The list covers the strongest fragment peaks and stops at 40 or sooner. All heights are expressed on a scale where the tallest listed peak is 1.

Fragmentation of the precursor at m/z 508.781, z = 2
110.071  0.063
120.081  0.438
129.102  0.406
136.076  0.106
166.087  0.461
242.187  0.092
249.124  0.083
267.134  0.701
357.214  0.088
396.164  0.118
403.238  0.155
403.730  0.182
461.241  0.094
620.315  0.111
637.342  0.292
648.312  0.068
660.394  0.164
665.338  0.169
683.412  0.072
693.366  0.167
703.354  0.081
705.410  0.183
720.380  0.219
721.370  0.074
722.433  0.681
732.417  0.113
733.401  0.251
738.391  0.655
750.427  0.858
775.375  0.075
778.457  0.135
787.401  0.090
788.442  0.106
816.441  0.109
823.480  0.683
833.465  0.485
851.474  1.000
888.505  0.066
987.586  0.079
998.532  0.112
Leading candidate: IKHSGNITF (confidence 80%) or KLSHNGIFT (confidence 15%)
More than one peptide fits the precursor and some of the fragments.
Measured neutral mass: 1015.547 Da
Peak assignments (top candidate): 166.087 y1 +F, 267.134 y2 +T, 775.375 y7, 242.187 b2 +IK, 637.342 b6, 750.427 b7 +I, 851.474 b8 +T, 249.124 y2-H2O, 620.315 b6-NH3, 732.417 b7-H2O, 733.401 b7-NH3, 833.465 b8-H2O, 722.433 a7, 823.480 a8, 396.164 int HSGN, 110.071 imm(H), 120.081 imm(F)
Likely interfering peptide: KLDPTKTTL, 2+, precursor 508.80. Ions: 357.214 b3, 660.394 y6, 683.412 b6, 888.505 y8

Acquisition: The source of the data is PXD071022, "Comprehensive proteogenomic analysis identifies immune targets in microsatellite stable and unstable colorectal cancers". The sample was sourced from Homo sapiens. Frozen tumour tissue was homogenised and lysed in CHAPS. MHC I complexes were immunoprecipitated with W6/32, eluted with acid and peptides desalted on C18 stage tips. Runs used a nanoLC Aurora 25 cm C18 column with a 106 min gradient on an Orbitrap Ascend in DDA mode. Sample details: material: primary tumor tissue (colon); clinical group: colorectal adenocarcinoma; extract: HLA class I peptides (W6/32 immunoprecipitation). The peptides were not produced by a protease digestion step. Data acquired on Orbitrap Ascend.